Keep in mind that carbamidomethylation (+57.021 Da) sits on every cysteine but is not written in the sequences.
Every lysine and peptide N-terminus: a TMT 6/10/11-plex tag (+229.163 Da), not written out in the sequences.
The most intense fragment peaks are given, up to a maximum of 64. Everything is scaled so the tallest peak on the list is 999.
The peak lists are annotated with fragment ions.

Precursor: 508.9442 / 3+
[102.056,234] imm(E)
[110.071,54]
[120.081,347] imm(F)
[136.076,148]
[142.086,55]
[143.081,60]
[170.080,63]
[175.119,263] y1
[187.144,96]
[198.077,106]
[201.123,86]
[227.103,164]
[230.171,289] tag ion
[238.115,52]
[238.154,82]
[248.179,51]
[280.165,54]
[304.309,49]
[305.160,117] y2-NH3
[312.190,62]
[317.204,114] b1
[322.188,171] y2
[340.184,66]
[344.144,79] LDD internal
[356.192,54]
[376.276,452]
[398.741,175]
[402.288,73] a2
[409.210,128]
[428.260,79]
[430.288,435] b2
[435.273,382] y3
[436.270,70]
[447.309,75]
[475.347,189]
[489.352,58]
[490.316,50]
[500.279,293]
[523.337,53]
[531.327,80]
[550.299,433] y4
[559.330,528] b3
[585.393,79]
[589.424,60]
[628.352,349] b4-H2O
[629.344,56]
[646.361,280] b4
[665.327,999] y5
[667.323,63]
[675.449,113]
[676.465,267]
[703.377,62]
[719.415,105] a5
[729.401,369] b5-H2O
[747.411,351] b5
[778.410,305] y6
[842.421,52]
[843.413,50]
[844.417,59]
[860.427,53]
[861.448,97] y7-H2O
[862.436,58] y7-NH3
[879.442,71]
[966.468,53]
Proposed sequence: SIESTLDDLFR (confidence 99%)
Modified residues: only the fixed ones
Theoretical neutral mass: 1523.8034 Da
Precursor error: +4.8 ppm
Bond coverage: 10 of 10
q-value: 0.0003
Protein's organism: Rattus norvegicus
Observed mass: 1523.811 Da
Order taken from the database: none

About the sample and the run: Species sampled: Rattus norvegicus. The sample: material: adenohypophysis; multiplexed conditions: negative control and GnRH (gonadorelin) treated. Proteolysis: trypsin. These are HCD spectra acquired on Q Exactive HF.